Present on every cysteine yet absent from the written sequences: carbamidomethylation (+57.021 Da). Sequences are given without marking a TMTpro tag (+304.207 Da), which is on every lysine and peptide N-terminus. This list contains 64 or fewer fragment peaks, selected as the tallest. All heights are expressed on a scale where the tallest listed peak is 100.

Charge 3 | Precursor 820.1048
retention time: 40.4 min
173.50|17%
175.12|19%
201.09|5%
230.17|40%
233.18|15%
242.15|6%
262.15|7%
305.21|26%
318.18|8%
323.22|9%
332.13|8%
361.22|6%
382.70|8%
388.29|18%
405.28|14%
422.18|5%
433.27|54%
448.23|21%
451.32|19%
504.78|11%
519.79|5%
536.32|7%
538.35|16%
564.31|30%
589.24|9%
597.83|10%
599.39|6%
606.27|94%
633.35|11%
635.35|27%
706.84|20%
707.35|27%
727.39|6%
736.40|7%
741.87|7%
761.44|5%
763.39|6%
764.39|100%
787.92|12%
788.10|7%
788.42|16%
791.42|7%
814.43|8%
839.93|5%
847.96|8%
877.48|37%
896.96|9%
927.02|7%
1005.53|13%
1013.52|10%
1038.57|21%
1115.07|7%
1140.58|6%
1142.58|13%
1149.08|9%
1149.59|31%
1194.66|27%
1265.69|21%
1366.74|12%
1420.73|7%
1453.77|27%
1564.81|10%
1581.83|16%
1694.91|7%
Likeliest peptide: QMAEIQSTAGVKPSCSR
Confidence: 99%
Formula: C90[13C]14H178N26[15N]4O33S2
Calculated monoisotopic mass: 2457.2965 Da
Intensity explained: 65%
Backbone bonds with an ion: 14 of 16
Annotation:
175.12,y1
262.15,y2
422.18,y3
606.27,y5
1038.57,y6
519.79,y6 2+
1194.66,y8
597.83,y8 2+
1265.69,y9
633.35,y9 2+
1366.74,y10
1453.77,y11
727.39,y11 2+
1581.83,y12
791.42,y12 2+
1694.91,y13
847.96,y13 2+
1013.52,y16 2+
433.27,b1
564.31,b2
635.35,b3
764.39,b4
877.48,b5
1005.53,b6
1420.73,b11
927.02,b12 2+
589.24,y5-NH3
1564.81,y12-NH3
405.28,a1
536.32,a2
736.40,a4
814.43,prec-NH3 3+
201.09,AE internal
242.15,IQ internal
332.13,MAE internal
305.21,whole tag

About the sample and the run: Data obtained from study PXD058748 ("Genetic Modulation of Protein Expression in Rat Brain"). Sample source (organism): Rattus norvegicus. Recorded for this sample: material: whole brain. The digestion used trypsin. Fragmentation: HCD; instrument: Orbitrap Fusion.